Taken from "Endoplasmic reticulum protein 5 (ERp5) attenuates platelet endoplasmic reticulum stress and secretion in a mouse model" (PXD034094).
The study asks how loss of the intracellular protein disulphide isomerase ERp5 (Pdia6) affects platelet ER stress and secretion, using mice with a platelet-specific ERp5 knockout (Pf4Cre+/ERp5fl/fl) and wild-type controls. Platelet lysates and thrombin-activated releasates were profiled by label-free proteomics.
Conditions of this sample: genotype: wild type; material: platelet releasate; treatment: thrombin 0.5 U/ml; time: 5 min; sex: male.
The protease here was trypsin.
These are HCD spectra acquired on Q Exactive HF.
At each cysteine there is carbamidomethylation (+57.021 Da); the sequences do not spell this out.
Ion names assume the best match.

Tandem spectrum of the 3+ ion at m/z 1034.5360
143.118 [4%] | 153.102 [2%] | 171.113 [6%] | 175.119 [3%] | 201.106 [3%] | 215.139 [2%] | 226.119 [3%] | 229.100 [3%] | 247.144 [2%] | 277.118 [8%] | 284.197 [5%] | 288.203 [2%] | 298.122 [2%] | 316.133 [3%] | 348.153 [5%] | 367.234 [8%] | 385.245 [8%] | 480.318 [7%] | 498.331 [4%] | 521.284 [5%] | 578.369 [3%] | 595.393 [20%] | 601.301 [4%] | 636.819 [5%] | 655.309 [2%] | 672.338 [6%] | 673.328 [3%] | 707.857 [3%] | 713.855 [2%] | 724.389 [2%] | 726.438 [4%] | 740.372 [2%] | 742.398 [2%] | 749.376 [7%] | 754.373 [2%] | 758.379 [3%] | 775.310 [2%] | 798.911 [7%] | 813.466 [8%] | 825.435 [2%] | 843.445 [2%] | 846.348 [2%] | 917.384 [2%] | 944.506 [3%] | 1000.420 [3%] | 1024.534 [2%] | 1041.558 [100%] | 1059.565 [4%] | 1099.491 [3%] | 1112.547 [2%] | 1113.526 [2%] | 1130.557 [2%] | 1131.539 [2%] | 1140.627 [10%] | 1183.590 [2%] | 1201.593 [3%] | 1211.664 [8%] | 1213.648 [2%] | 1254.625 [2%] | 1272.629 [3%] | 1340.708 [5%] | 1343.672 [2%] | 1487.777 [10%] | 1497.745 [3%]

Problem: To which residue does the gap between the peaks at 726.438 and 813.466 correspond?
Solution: Taking the difference yields 87.028, in agreement with serine (S), residue mass 87.032.

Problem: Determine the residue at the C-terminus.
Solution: Arginine (R)

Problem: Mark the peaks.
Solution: y1 +R 175.12, y2 +L 288.20, y5 +PPI 595.39, y6 +M 726.44, y7 +S 813.47, y8 +M 944.51, y9 +P 1041.56, y9^2 521.28, y10 +V 1140.63, y11 +A 1211.66, y12 +E 1340.71, y13 +F 1487.78, b2 +AV 171.11, b3 +L 284.20, b4 +T 385.25, b5 +I 498.33, b7 +DE 742.40, b8 +T 843.45, b11 +GTE 1130.56, b12 +A 1201.59, b13 +A 1272.63, b14 +A 1343.67, y5-17 578.37, y9-17 1024.53, b2-18 153.10, b4-18 367.23, b5-18 480.32, b7-18 724.39, b8-18 825.44, b11-18 1112.55, b12-18 1183.59, b13-18 1254.63, b16-18 1497.75, a2 143.12, internal PM-28 201.11, internal LT 215.14, internal PM 229.10, internal VF 247.14, internal FE 277.12, internal PMS-18 298.12, internal PMS 316.13, internal FEA 348.15

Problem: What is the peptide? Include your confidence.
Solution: AVLTIDETGTEAAAATVFEAVPMSMPPILR
Reliability: secure, 99%
Other possibilities: none close

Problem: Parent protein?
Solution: Alpha-1-antitrypsin 1-2 (Serpina1b, P22599), residues 355 to 384.

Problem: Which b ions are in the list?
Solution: b2, b3, b4, b5, b7, b8, b11, b12, b13 and b14.